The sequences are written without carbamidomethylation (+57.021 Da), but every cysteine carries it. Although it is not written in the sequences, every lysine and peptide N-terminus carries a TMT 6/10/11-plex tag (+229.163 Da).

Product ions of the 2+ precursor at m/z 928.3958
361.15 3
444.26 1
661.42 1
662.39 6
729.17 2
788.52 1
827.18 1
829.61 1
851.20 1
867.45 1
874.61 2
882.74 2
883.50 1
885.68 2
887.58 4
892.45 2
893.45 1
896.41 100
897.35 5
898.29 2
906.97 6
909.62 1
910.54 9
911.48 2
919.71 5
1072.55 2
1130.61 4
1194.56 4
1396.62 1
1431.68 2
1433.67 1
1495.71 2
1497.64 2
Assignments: y2+ +WR 361.15 | y8+ 1194.56 | b4+ 662.39 | b7+ +CSY 1072.55 | b10+ +M(ox)FE 1495.71 | b6-NH3+ 892.45 | precursor-H2O++ 919.71 | b6-NH3+ M+1 893.45
Best hit: ETSDCSYM(ox)FEWR, 90%
Precursor mass error: +0.8 ppm
Share of listed intensity explained: 14%
Cleavages seen: 3 of 11
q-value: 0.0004
Protein: Cation-independent mannose-6-phosphate receptor (Igf2r, Q07113)
Protein positions: 1338-1349
Precursor neutral mass: 1854.777 Da

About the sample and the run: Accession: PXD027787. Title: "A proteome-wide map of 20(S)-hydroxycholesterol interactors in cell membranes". Species: Mus musculus. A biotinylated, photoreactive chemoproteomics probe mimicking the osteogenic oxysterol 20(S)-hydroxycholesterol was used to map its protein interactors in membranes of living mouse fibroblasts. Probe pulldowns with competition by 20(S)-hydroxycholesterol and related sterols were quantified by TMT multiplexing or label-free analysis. Biotinylated probe pulldowns from NIH3T3 cell lysates; on-bead reduction, alkylation and trypsin digestion; C18 stage-tip desalting; TMT6/TMT10 labelling or label-free; Orbitrap Eclipse with real-time search and Q Exactive HF. The digesting enzyme was trypsin. Dissociation method: CID. Fragment tolerance: 0.5 m/z.